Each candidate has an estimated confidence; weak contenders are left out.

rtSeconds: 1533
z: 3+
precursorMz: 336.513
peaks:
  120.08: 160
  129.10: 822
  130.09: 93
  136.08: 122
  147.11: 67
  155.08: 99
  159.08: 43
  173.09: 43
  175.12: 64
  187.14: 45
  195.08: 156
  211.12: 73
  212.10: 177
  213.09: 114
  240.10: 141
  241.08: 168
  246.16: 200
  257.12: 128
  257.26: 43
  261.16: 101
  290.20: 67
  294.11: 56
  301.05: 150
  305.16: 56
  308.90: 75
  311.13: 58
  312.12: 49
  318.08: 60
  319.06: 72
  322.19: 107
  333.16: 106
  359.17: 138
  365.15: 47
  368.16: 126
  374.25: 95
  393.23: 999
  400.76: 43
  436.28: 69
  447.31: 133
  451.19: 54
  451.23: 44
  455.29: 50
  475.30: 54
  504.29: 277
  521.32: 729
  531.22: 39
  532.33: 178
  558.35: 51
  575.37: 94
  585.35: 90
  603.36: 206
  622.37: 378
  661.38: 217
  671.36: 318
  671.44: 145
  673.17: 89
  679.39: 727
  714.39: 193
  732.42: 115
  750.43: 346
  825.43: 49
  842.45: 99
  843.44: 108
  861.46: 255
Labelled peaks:
* 322.19 = y(2) +RF
* 393.23 = y(3) +A
* 521.32 = y(4) +K
* 622.37 = y(5) +T
* 679.39 = y(6) +G
* 750.43 = y(7) +A
* 842.45 = b(8)
* 305.16 = y(2)-NH3
* 504.29 = y(4)-NH3
* 661.38 = y(6)-H2O
* 732.42 = y(7)-H2O
* 861.46 = y(8)-H2O
* 240.10 = b(2)-H2O
* 241.08 = b(2)-NH3
* 311.13 = b(3)-H2O
* 312.12 = b(3)-NH3
* 368.16 = b(4)-H2O
* 825.43 = b(8)-NH3
* 159.08 = internal GT
* 120.08 = F immonium
Possible sequences:
- QEAGTKARF, 0.99
Molecular formula: C43H70N14O14
Intensity explained: 50%
Bond coverage: 7 of 8
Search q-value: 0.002
Precursor neutral mass: 1006.517 Da
Order not fixed by the main ion series: Q1-E2

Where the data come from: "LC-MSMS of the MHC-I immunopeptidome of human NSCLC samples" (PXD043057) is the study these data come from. Taxonomy: Homo sapiens. Experimental condition: material: lung tumor tissue; clinical group: non-small cell lung carcinoma; extract: MHC class I immunoprecipitation (W6/32), eluted peptides. Digestion enzyme: none used. Instrument: orbitrap.